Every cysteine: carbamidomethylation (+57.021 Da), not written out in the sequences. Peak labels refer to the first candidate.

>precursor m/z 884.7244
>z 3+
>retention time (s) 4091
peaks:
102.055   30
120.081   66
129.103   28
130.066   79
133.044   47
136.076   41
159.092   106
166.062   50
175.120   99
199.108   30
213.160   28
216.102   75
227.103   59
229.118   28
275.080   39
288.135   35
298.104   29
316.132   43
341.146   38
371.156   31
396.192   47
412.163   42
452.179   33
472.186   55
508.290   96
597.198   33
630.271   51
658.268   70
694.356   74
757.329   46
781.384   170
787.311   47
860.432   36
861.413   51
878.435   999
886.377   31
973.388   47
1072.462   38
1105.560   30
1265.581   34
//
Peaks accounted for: 175.120 is y1+ +R, 508.290 is y4+ +SFV, 694.356 is y6+ +GE, 781.384 is y7+ +S, 878.435 is y8+ +P, 1105.560 is y10+ +NL, 1265.581 is y11+ +C, 316.132 is b2+ +WE, 787.311 is b7+, 973.388 is b8+ +W, 1072.462 is b9+ +V, 860.432 is y8-H2O+, 861.413 is y8-NH3+, 288.135 is a2+, 199.108 is internal-EP-CO, 227.103 is internal-EP, 229.118 is internal-VE, 275.080 is internal-CN, 341.146 is internal-PEGG, 371.156 is internal-PSGE, 472.186 is internal-PEGGM, 658.268 is internal-PEGGMW, 102.055 is imm. E, 120.081 is imm. F, 133.044 is imm. C(cam), 159.092 is imm. W
Possible sequences:
1. WEPEGGMWVEADCNLPSGESFVR (confident, 99%)
Modified residues: only the fixed ones | Calculated mass: 2651.1421 Da | Neutral mass: 2651.151 Da | Order not fixed by the main ion series: W1-E2, P3-M7, E10-D12, N14-L15, G18-E19, S20-V22

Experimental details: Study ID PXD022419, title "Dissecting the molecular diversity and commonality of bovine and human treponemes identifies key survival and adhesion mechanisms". Experimental condition: material: cell pellet. Proteins were subjected to digestion with trypsin. Spectrometer: Q Exactive.